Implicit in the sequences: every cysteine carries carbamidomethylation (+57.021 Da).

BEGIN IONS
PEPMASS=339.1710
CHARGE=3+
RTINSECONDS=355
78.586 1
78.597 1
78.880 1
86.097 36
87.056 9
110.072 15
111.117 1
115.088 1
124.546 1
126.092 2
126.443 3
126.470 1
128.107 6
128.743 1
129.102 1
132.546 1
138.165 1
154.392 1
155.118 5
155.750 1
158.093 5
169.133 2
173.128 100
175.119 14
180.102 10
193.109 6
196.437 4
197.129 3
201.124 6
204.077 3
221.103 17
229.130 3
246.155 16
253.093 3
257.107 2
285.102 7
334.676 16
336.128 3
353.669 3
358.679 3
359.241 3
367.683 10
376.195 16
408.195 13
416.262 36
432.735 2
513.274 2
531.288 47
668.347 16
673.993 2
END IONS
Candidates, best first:
1. SLM(ox)HDGLAR, 0.99
Modified residues: oxidation on M3; Chemical formula: C41H70N14O14S; Monoisotopic mass: 1014.4917 Da; Precursor mass error: -0.5 ppm; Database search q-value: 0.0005; Protein's organism: Sordaria macrospora; Neutral mass: 1014.491 Da; Peptide ends: one end was not made by the enzyme
Peak identities:
175.119 → y(1)
246.155 → y(2)
359.241 → y(3)
416.262 → y(4)
531.288 → y(5)
668.347 → y(6)
334.676 → y(6)++
408.195 → y(7)++
201.124 → b(2)
158.093 → y(1)-NH3
229.130 → y(2)-NH3
513.274 → y(5)-H2O
376.195 → y(7)-CH4SO++
173.128 → a(2)
253.093 → int. HD
257.107 → int. M(ox)H-CO
285.102 → int. M(ox)H
86.097 → imm(L/I)
110.072 → imm(H)

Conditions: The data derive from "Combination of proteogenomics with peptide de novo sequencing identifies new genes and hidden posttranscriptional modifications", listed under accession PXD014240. organism=Sordaria macrospora. Recorded for this sample: strain: R19027 (wild type); genotype: wild type; genome: PRJNA391581; material: mycelium; time: 7 days; medium: BMM liquid medium; method: trypsin digestion, pH 8. The digesting enzyme was trypsin.